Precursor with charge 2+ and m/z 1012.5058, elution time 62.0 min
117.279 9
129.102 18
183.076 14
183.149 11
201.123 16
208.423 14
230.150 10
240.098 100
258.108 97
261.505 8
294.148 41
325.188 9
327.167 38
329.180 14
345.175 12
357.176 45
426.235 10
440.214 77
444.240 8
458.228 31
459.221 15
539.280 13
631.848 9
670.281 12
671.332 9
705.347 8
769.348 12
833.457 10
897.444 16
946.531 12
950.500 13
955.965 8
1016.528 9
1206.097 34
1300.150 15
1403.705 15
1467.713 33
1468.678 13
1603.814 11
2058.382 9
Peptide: (ac)-ASGVTVNDEVIKVFNDM(ox)K
Match confidence: confident, 99%
Modified residues: acetylation on the N-terminus and oxidation on M17
Molecular formula: C87H142N22O31S
Calculated mass: 2022.9932 Da
Precursor mass error: +1.9 ppm
Bond coverage: 10 of 17
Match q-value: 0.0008
From protein: Cofilin-2 (CFL2, Q9Y281)
Residues: 2-19
Measured neutral mass: 2022.997 Da
Labelled peaks: 294.15 is y2; 670.28 is y5; 769.35 is y6; 897.44 is y7; 1467.71 is y12; 955.97 is y17++; 258.11 is b3; 357.18 is b4; 458.23 is b5; 671.33 is b7; 129.10 is y1-H2O; 230.15 is y2-CH4SO; 345.18 is y3-CH4SO; 459.22 is y4-CH4SO; 946.53 is y8-CH4SO; 1403.71 is y12-CH4SO; 183.08 is b2-H2O; 240.10 is b3-H2O; 440.21 is b5-H2O; 539.28 is b6-H2O; 329.18 is a4; 201.12 is VT internal

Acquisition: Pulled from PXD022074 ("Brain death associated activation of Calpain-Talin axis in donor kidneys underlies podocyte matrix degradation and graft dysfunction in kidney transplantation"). Sample source (organism): Homo sapiens. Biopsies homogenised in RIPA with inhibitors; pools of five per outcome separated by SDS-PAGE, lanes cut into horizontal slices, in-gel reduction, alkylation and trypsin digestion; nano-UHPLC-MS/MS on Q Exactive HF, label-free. Sample conditions: run type: fraction series; material: kidney cortex biopsy, pooled; fraction: gel slice 21. Enzyme: trypsin. Acquired on Q Exactive HF.